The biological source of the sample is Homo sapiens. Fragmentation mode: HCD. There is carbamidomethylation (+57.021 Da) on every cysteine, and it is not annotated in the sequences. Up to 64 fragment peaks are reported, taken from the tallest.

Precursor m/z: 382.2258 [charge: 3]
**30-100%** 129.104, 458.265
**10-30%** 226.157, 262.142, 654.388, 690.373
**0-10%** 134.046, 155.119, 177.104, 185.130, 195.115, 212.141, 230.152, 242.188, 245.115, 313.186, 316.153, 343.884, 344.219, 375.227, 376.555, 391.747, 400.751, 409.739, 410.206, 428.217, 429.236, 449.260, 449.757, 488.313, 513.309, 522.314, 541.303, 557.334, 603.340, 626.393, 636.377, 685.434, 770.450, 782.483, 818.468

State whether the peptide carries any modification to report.
None to report.

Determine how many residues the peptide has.
10 residues long.

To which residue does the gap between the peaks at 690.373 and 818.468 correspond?
Subtraction gives 128.095, which matches the residue mass of lysine (K) (128.095).

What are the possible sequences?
{"TKPKSDILKD": 0.99}

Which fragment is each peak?
134.046 (y1+), 262.142 (y2+), 375.227 (y3+), 488.313 (y4+), 603.340 (y5+), 690.373 (y6+), 818.468 (y7+), 409.739 (y7++), 458.265 (y8++), 522.314 (y9++), 230.152 (b2+), 770.450 (b7+), 245.115 (y2-NH3+), 449.260 (y8-H2O++), 513.309 (y9-H2O++), 212.141 (b2-H2O+), 376.555 (parent-NH3+++), 316.153 (internal SDI), 428.217 (internal PKSD), 429.236 (internal SDIL), 541.303 (internal PKSDI), 654.388 (internal PKSDIL)